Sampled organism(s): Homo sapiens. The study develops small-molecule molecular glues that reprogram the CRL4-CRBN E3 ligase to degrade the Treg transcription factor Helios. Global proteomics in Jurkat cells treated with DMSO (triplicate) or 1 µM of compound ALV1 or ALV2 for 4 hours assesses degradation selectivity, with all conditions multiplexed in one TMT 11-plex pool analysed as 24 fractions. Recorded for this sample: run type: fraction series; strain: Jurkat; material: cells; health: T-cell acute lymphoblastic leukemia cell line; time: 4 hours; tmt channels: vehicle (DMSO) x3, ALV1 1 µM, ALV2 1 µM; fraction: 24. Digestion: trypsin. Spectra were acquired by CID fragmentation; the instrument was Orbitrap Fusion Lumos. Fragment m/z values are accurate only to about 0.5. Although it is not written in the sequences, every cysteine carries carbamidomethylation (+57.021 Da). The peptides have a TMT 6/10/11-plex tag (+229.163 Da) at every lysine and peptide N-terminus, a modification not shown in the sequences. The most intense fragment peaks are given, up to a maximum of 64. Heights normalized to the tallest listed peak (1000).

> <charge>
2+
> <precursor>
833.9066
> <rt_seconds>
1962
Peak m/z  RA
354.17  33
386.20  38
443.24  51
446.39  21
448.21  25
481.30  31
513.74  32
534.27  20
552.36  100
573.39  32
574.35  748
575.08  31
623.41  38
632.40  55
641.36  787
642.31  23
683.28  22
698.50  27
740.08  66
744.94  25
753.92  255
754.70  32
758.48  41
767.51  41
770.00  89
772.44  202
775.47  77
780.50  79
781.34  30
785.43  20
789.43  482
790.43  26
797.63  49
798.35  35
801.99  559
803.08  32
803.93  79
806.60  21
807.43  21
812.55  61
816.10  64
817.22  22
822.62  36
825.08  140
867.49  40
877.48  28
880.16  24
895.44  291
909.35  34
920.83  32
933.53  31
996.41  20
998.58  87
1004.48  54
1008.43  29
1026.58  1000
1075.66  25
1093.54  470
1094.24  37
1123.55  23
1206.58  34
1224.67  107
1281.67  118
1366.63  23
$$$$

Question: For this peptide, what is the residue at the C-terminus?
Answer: A, that is, alanine.

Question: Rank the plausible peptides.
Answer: {"AGTDPSHMPTGPQAA": "99%"}

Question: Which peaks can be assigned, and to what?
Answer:
| m/z | ion |
|---|---|
| 386.20 | y4 |
| 443.24 | y5 |
| 641.36 | y7 |
| 772.44 | y8 |
| 996.41 | y10 |
| 1093.54 | y11 |
| 1366.63 | y14 |
| 574.35 | b4 |
| 758.48 | b6 |
| 895.44 | b7 |
| 1026.58 | b8 |
| 1123.55 | b9 |
| 1224.67 | b10 |
| 1281.67 | b11 |
| 753.92 | b13++ |
| 789.43 | b14++ |
| 623.41 | y7-H2O |
| 877.48 | b7-H2O |
| 1008.43 | b8-H2O |
| 1206.58 | b10-H2O |
| 867.49 | a7 |
| 998.58 | a8 |
| 825.08 | precursor-H2O++ |
| 642.31 | y7 iso1 |